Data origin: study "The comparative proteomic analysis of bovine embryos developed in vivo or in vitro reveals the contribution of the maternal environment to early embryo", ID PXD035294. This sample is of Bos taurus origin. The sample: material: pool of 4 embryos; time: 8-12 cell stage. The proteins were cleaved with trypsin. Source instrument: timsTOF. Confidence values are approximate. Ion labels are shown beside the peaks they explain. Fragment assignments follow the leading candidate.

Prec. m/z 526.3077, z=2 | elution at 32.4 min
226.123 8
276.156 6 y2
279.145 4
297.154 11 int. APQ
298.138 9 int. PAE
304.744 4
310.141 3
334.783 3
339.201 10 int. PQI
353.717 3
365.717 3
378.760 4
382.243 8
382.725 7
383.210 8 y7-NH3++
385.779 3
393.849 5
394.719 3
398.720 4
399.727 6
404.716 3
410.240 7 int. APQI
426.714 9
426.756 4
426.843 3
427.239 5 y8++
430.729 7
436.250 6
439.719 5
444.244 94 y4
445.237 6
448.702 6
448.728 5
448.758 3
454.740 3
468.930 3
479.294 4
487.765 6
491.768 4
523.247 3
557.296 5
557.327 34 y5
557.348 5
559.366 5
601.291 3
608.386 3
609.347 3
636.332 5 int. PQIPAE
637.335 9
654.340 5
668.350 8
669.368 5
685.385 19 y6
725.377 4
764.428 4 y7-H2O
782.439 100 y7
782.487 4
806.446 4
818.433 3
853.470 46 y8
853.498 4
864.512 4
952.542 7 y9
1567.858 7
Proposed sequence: VVAPQIPAEK [confident]
Calculated mass: 1050.6073 Da | Cleavages seen: 7 of 9 | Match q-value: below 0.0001 | Protein: Protein 4.1 (EPB41L2, A0A3Q1LWK1) | Protein positions: 860-869 | Species: Bos taurus | Residues the ladder does not order: P7-A8, E9-K10